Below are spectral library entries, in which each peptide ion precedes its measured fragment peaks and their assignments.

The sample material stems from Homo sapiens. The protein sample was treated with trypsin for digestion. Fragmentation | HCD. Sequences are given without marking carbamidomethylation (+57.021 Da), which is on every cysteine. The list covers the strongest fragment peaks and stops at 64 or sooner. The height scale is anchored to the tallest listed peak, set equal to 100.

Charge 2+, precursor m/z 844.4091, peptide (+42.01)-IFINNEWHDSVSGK
[120.080,16] imm. F, [128.107,80] a1, [129.102,7] y1-H2O, [136.075,3]
[147.112,9] y1, [162.090,7], [204.134,17] y2, [229.169,6]
[233.164,11] int FI-CO, [247.181,5], [257.165,11], [261.160,9] int FI
[275.175,96] a2, [285.158,17] b2-H2O, [291.166,34] y3, [303.170,100] b2
[358.135,5] int NNE, [375.201,3] int FIN, [416.250,12] b3, [477.265,11] y5
[530.295,5] b4, [566.371,6], [592.291,12] y6, [607.639,4]
[628.269,4] y11-NH3++, [636.790,9] y11++, [642.276,5], [644.344,4] b5
[684.827,5], [693.326,12] y12++, [693.841,9], [729.352,26] y7
[730.382,5], [758.368,7], [766.875,7], [773.395,8] b6
[787.886,5], [827.402,5], [835.396,11] precursor-H2O++, [835.898,22] precursor-NH3++
[836.389,12], [909.394,6], [915.430,21] y8, [916.470,7]
[1044.465,13] y9, [1045.507,8], [1151.486,3], [1158.508,24] y10
[1254.586,6], [1255.531,10] y11-NH3, [1272.314,5], [1272.558,64] y11
[1279.639,3], [1283.581,10], [1366.822,3], [1368.632,11] y12-NH3
[1369.682,8], [1385.641,52] y12, [1386.713,34], [1396.674,10]
[1467.741,3], [1515.774,3], [1532.714,16] y13, [1691.693,3]
How sure: 0.99

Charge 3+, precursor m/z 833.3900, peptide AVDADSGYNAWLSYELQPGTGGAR
[136.076,17] imm. Y, [143.118,5] a2, [155.081,4] int PG, [159.092,5] imm. W
[171.113,3] b2, [175.119,3] y1, [189.087,3], [197.129,1]
[212.103,3], [217.082,10], [223.107,7] int SY-CO, [227.102,3]
[242.151,1] int LQ, [251.102,5] int SY, [265.118,1] int YE-CO, [283.142,1] int QPG
[286.104,26], [286.140,4] b3, [292.129,3], [293.112,6] int YE
[297.191,6], [304.114,6], [325.187,3], [357.177,8] b4
[360.199,4] y4, [380.146,5] int SYE, [385.171,18], [403.213,4]
[444.245,5], [460.222,3], [461.247,3] y5, [471.760,3]
[472.207,3] b5, [490.243,10], [493.230,4] int LSYE, [518.266,6] y6
[600.337,3], [603.336,6], [615.321,100] y7, [631.814,12]
[704.362,8], [716.413,5], [725.368,1] y8-H2O, [726.362,4]
[743.379,18] y8, [774.328,7], [775.342,3], [779.353,4]
[856.464,10] y9, [942.515,57], [964.401,4] b10, [985.514,5] y10
[1047.529,3], [1105.474,6], [1148.559,3] y11, [1150.478,4] b11
[1209.672,5], [1210.645,1], [1233.525,5], [1235.601,4] y12
[1262.620,19], [1266.682,5], [1290.554,4], [1333.580,2] b13-NH3
How sure: 0.99

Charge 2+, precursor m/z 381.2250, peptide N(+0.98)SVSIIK
[115.051,6], [120.081,5], [122.082,6], [129.103,17] y1-H2O
[130.050,14], [130.087,14] y1-NH3, [136.076,2], [143.118,2]
[147.113,30] y1, [156.077,7], [157.061,9], [159.113,13] int SV-CO
[169.098,4] int SV-H2O, [173.129,6] int SI-CO, [174.088,2], [175.072,59] a2
[175.120,3], [184.072,8], [185.056,5] b2-H2O, [187.108,6] int SV
[197.093,2], [201.124,12] int SI, [202.083,2], [203.067,28] b2
[238.119,2], [239.103,5], [242.186,5] y2-H2O, [256.130,16]
[260.171,2], [260.197,39] y2, [280.196,2] y5++, [282.182,14] int VSI-H2O
[284.125,12] b3-H2O, [288.204,2], [297.065,2], [300.193,11] int VSI
[314.208,2] int SII, [321.158,2], [328.128,2], [336.193,2]
[345.133,2], [346.166,1], [349.216,2], [353.143,4]
[363.093,2], [363.141,2], [363.196,2], [364.175,7]
[364.216,2], [369.211,2], [371.156,8] b4-H2O, [372.220,4] precursor-H2O++
[373.281,9] y3, [375.200,1], [385.282,4], [389.167,2] b4
[435.271,2], [460.314,100] y4, [466.231,4], [492.296,2]
[559.383,66] y5, [593.344,5], [646.414,14] y6, [656.397,7]
How sure: 0.95
Other possibilities: DSVSLLK, probability 0.05

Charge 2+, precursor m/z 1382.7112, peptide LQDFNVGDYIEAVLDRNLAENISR
[175.121,13] y1, [242.151,5] b2, [244.093,3] int QD, [245.125,2] y2-NH3
[262.152,4] y2, [294.146,3], [357.178,13] b3, [375.236,4] y3
[377.147,4] int DFN, [391.162,2] int QDF, [472.253,4] y4-NH3, [476.218,4] int DFNV
[489.279,22] y4, [504.246,2] b4, [505.206,2] int QDFN, [536.798,15]
[573.266,2], [587.248,3], [601.262,5] b5-NH3, [618.284,4] b5
[618.332,3], [672.338,3] y6-NH3, [689.361,8] y6, [700.333,3] b6-NH3
[717.359,6] b6, [735.907,15] y13++, [736.408,15] y13++ isotope, [802.444,5] y7
[856.971,3] y15++, [889.408,3] b8, [899.463,3] y8-NH3, [916.487,15] y8
[929.996,6] y16-NH3++, [938.502,64] y16++, [939.004,100] y16++ isotope, [978.999,2]
[987.511,4] y17-NH3++, [996.013,3] y17++, [996.518,5] y17++ isotope, [1025.027,5]
[1055.562,8] y9-NH3, [1072.588,25] y9, [1074.063,2], [1074.564,5]
[1131.590,4], [1170.590,5] y10-NH3, [1196.110,5] y21-NH3++, [1204.618,32] y21++
[1205.119,77] y21++ isotope, [1254.120,4], [1262.127,4] y22++, [1262.632,7] y22++ isotope
[1283.674,7] y11-NH3, [1326.668,2], [1365.185,4], [1365.687,9]
[1373.699,6] precursor-H2O++, [1374.197,30] precursor-NH3++, [1453.784,6] y13-NH3, [1470.804,5] y13
[1582.826,5] y14-NH3, [1692.804,2] b15, [1695.910,2] y15-NH3, [1696.914,3] y15-NH3 isotope
How sure: 0.99

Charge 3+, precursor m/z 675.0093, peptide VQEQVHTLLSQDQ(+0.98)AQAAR
[169.060,19], [173.126,11] int LS-CO, [175.118,79] y1, [183.148,20]
[186.086,22], [195.074,37], [201.122,12] int LS, [211.107,22] b2-NH3
[216.097,17] int SQ, [221.128,12], [222.333,10], [228.133,100] b2
[244.125,11], [244.788,11], [249.159,16], [258.107,23] int QE
[306.189,13], [317.191,15] y3, [445.251,25] y4, [516.284,92] y5
[517.295,18], [577.275,13], [595.303,13], [627.322,16]
[645.325,79] y6, [711.860,13] y13-NH3++, [735.023,21], [760.359,100] y7
[804.423,13], [822.416,12] b7, [871.388,15] y8-NH3, [888.413,21] y8
[935.495,15] b8, [967.512,14], [975.448,95] y9, [1088.536,70] y10
[1097.329,11], [1149.869,12], [1201.614,20] y11, [1302.647,18] y12
How sure: 0.99